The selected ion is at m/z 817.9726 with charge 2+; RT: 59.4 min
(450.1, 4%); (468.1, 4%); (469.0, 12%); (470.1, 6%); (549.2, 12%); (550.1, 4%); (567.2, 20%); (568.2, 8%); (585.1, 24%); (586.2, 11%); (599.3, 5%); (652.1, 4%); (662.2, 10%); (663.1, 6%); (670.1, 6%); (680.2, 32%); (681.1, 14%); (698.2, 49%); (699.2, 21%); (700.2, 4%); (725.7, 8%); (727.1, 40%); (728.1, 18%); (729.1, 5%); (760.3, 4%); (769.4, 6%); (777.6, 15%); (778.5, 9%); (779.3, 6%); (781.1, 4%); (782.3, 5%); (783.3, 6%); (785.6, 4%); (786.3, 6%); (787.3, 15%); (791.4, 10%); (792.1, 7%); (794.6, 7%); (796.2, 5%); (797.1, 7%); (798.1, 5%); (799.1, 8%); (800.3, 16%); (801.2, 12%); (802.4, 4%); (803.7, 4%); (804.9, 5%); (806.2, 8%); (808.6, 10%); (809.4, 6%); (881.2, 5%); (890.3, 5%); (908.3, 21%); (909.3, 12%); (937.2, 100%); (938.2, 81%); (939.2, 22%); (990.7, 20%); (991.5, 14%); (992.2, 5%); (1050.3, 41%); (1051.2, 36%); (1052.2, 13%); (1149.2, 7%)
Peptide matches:
1. AIVTTVIPLPPQEEK | high, 90%
Elemental formula: C75H127N17O23
Theoretical neutral mass: 1633.9291 Da
Precursor mass error: +1.0 ppm
Bond coverage: 5 of 14
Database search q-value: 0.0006
Neutral mass: 1633.931 Da
Order not fixed by the main ion series: V3-V6, P8-L9, P10-K15
Marked peaks:
937.2: y8
698.2: b7
1050.3: y9
727.1: y6
680.2: b7-H2O
585.1: b6
908.3: b9
699.2: b7+i
567.2: b6-H2O
728.1: y6+i
681.1: b7-H2O+i
909.3: b9+i
469.0: y8^2
586.2: b6+i
808.6: parent-H2O^2
568.2: b6-H2O+i
725.7: y13^2
890.3: b9-H2O
782.3: y14^2
468.1: b5-H2O

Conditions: The sample was digested using trypsin. Tandem mass spectra were obtained by CID. Fragments were measured at unit resolution, so match them within 0.5 m/z.